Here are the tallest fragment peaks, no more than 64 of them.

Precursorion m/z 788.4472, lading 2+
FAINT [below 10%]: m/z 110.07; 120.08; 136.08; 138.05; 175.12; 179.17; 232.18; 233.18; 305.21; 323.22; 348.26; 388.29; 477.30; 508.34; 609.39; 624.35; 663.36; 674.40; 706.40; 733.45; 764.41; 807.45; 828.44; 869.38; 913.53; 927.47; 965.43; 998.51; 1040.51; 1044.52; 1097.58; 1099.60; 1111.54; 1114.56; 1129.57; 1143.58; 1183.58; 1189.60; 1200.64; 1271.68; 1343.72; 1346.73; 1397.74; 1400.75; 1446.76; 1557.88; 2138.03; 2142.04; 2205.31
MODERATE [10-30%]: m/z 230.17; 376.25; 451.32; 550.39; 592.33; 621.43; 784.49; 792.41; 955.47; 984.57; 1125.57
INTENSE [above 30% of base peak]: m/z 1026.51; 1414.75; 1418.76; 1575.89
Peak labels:
1575.89 → precursor+
1026.51 → b(7)+
451.32 → y(1)+
792.41 → b(5)+
955.47 → b(6)+
592.33 → b(3)+
1125.57 → b(8)+
784.49 → y(4)+
550.39 → y(2)+
621.43 → y(3)+
984.57 → y(6)+
376.25 → b(1)+
305.21 → cleaved tag
663.36 → b(4)+
1200.64 → y(8)+
348.26 → a(1)+
927.47 → a(6)+
913.53 → y(5)+
1099.60 → y(7)+
477.30 → b(2)+
764.41 → a(5)+
136.08 → Imm-Y
998.51 → a(7)+
1097.58 → a(8)+
Proposed peptide: [+304.2071]-ATDAEYAVK[+304.2071]
Assignment confidence: 99%
Precursor error: -0.2 ppm; Intensity explained: 64%; Bond coverage: 8 of 8; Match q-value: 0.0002; Observed mass: 1574.880 Da

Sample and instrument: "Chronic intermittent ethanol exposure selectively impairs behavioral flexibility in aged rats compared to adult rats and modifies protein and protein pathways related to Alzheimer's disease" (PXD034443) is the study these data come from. The sample was obtained from Rattus norvegicus. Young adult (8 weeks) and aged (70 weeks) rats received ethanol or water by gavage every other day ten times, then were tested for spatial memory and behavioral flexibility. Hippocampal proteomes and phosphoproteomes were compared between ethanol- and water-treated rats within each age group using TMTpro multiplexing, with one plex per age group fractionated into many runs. Experimental condition: material: hippocampus; time: aged (70 weeks old at start); tmt mix: ethanol gavage and water gavage rats; fraction: 20. The proteins underwent trypsin digestion. The instrument in this experiment was Q Exactive HF.